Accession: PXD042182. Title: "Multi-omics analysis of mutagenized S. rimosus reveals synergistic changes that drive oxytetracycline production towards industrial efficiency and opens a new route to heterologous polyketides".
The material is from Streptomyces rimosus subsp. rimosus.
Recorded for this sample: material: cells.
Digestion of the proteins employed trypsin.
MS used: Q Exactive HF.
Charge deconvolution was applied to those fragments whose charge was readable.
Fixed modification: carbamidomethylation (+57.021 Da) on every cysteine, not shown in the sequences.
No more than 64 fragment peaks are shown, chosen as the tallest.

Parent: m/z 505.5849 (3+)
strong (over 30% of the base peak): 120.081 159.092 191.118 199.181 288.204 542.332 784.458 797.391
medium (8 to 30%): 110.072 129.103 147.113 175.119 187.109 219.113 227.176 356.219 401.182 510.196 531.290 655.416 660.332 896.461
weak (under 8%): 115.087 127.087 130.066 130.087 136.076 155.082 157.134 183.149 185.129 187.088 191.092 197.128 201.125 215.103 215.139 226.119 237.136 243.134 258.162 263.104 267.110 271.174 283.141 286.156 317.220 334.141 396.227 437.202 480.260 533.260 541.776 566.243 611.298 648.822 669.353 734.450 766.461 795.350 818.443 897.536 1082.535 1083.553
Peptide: AFDVWVHEQDLR
Chance of being right: 0.99
Modifications: none; Formula: C69H99N19O20; Share of listed intensity explained: 61%; From protein: Maleylpyruvate isomerase family mycothiol-dependent enzyme (SRIMR7_20165, A0ABY3Z2C9); Precursor neutral mass: 1513.733 Da
Matched peaks: 110.072 -> imm(H) | 120.081 -> imm(F) | 159.092 -> imm(W) | 175.119 -> y1 | 187.109 -> int(DV-CO) | 191.118 -> a2 | 215.103 -> int(DV) | 219.113 -> b2 | 237.136 -> int(VH) | 258.162 -> int(VW-CO) | 263.104 -> int(FD) | 267.110 -> int(HE) | 271.174 -> y2-NH3 | 286.156 -> int(VW) | 288.204 -> y2 | 334.141 -> b3 | 401.182 -> int(DVW) | 510.196 -> int(HEQD) | 531.290 -> y4 | 533.260 -> y8-NH3²⁺ | 541.776 -> y8²⁺ | 648.822 -> y10²⁺ | 660.332 -> y5 | 797.391 -> y6 | 896.461 -> y7 | 1082.535 -> y8